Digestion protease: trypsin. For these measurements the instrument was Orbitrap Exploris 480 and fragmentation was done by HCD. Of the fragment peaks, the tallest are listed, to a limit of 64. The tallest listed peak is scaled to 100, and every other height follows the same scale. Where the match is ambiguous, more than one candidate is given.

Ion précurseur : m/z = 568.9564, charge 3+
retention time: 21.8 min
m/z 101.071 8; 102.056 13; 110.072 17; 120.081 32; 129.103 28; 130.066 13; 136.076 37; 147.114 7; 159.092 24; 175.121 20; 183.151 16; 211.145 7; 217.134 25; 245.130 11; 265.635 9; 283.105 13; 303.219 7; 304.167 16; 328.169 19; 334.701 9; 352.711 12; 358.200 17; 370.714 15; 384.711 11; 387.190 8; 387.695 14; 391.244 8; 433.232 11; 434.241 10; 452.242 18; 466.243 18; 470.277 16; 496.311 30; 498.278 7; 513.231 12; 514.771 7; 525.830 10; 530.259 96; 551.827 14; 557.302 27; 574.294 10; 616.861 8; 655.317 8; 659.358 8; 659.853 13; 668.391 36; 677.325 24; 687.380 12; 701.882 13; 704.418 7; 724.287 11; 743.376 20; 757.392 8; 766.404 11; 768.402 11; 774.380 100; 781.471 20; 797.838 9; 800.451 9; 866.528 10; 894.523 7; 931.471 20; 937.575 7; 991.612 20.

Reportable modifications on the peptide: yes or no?
The answer is yes: oxidation on M1.

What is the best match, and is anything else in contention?
M(+15.99)KLHELYPFPEER (very high)

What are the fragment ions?
- 175.121: y_1 +R
- 304.167: y_2 +E
- 530.259: y_4 +PE
- 265.635: y_4^2
- 677.325: y_5 +F
- 774.380: y_6 +P
- 387.695: y_6^2
- 655.317: b_5
- 328.169: b_5^2
- 768.402: b_6 +L
- 384.711: b_6^2
- 931.471: b_7 +Y
- 466.243: b_7^2
- 514.771: b_8^2 +P
- 513.231: y_4-NH3
- 704.418: b_6-CH4SO
- 217.134: int. PF-CO
- 245.130: int. PF
- 102.056: Imm-E
- 110.072: Imm-H
- 120.081: Imm-F
- 136.076: Imm-Y

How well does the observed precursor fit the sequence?
Theoretical m/z 568.9520; mass error +7.8 ppm.